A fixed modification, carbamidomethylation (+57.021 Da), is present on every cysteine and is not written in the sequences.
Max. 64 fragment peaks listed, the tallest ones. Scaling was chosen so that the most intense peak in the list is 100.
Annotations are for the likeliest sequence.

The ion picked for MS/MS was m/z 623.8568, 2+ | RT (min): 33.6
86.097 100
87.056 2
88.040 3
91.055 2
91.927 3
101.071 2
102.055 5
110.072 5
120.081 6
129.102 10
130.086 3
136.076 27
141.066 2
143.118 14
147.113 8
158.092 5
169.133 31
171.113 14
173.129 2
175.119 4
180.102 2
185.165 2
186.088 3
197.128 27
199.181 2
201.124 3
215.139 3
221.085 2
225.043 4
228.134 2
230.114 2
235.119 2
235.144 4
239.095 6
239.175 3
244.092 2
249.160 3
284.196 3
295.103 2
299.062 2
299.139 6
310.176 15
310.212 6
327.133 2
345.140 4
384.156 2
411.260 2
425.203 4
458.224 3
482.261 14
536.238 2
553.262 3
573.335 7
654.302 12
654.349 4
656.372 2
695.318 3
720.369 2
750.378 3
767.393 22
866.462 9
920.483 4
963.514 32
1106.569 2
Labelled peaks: 147.11 is y1, 310.18 is y2, 425.20 is y3, 553.26 is y4, 767.39 is y6, 866.46 is y7, 963.51 is y8, 482.26 is y8²⁺, 171.11 is b2, 284.20 is b3, 129.10 is y1-H2O, 130.09 is y1-NH3, 536.24 is y4-NH3, 143.12 is a2, 169.13 is int. PV-CO, 197.13 is int. PV, 215.14 is int. IT, 230.11 is int. TQ, 244.09 is int. QD, 310.21 is int. IPV, 345.14 is int. TQD, 411.26 is int. PVIT, 458.22 is int. ITQD, 654.35 is int. PVITQD, 86.10 is imm. L/I, 88.04 is imm. D, 101.07 is imm. Q, 136.08 is imm. Y
Peptide call: GLIPVITQDYK
Probability correct: 0.99
Mods: none
Elemental formula: C58H95N13O17
Error: +1.7 ppm
Backbone bonds with an ion: 8 of 10
From protein: Histidine biosynthesis bifunctional protein HisIE (hisI, A3DJF8)
Taxon: Acetivibrio thermocellus
Neutral mass: 1245.699 Da
Order taken from the database: G1-L2, I6-T7

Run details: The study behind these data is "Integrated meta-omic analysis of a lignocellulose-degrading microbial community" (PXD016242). Sample conditions: organism: SEM1b microbial consortium (Ruminiclostridium thermocellum, Coprothermobacter proteolyticus, Methanothermobacter thermautotrophicus and others); material: cells from culture; medium: spruce cellulose medium; time: 13 h. Proteolysis: trypsin. Acquired on Q Exactive with HCD.